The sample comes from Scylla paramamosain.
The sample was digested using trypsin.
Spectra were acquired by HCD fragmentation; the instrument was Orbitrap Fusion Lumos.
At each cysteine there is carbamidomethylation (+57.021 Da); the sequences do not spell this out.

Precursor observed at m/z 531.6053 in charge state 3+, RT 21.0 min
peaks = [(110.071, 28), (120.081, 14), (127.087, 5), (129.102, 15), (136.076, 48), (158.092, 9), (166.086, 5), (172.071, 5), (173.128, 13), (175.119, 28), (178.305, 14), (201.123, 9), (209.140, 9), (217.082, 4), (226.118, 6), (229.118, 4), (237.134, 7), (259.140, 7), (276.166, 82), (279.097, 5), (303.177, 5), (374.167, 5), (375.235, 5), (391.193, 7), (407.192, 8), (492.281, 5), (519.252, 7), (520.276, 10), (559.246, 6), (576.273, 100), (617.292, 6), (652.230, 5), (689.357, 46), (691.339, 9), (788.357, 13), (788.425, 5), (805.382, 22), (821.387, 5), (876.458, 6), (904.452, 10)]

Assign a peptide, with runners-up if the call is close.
{"KYDINGNVIGQDTR": "99%"}

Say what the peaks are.
576.273 -> y5 | 276.166 -> y2 | 136.076 -> imm(Y) | 689.357 -> y6 | 175.119 -> y1 | 805.382 -> b7 | 788.357 -> b7-17 | 520.276 -> b4 | 904.452 -> b8 | 158.092 -> y1-17 | 201.123 -> int. DI-28 | 691.339 -> b6 | 407.192 -> b3 | 519.252 -> y4 | 259.140 -> y2-17 | 391.193 -> y3 | 559.246 -> y5-17 | 876.458 -> a8 | 617.292 -> b5-17 | 172.071 -> int. NG | 374.167 -> y3-17 | 788.425 -> y7 | 492.281 -> a4 | 279.097 -> int. YD | 229.118 -> int. DI | 217.082 -> int. DT

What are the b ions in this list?
b3, b4, b6, b7 and b8.

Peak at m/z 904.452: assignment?
That peak, m/z 904.452, is b8: the first 8 residues (KYDINGNV), charge 1+.

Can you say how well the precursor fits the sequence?
The calculated m/z comes out at 531.6058, for an error of -0.9 ppm.

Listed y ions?
y1, y2, y3, y4, y5, y6 and y7.